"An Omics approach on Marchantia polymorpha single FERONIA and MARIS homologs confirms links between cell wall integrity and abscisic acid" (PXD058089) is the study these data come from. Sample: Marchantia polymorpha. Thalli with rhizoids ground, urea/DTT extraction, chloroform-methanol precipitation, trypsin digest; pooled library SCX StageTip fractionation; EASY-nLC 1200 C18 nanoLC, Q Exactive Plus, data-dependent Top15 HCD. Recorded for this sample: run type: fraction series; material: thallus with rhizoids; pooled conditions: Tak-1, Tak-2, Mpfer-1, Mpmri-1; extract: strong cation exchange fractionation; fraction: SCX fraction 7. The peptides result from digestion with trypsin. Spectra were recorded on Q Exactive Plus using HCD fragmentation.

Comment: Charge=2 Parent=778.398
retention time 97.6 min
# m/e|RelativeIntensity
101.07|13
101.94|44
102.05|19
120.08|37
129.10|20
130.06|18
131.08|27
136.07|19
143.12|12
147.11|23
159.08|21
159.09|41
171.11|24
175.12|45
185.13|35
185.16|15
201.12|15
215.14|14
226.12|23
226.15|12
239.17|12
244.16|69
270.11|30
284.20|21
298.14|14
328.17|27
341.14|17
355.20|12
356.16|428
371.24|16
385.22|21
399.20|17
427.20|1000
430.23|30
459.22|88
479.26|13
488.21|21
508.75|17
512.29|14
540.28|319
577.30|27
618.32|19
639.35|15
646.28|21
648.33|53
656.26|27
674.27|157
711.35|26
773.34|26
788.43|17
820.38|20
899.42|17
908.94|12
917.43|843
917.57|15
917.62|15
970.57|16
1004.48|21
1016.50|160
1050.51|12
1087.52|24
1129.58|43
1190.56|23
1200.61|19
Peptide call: C(+39.99)LVALVPGDAFGEPK
ID confidence: 0.70
Competing matches: none in contention
Ions assigned:
102.05	E immonium
120.08	F immonium
129.10	y1-H2O
143.12	internal VA-CO
147.11	y1
171.11	internal VA
185.13	internal AL
226.15	y2-H2O
244.16	y2
270.11	internal PGD
284.20	internal LVA
328.17	a3
341.14	internal PGDA
355.20	y3-H2O
356.16	b3
399.20	a4
427.20	b4
430.23	y4
459.22	y9^2
488.21	internal PGDAF
508.75	y10^2
512.29	a5
540.28	b5
577.30	y5
639.35	b6
648.33	y6
820.38	y8
899.42	y9-H2O
917.43	y9
1016.50	y10
1129.58	y11
1200.61	y12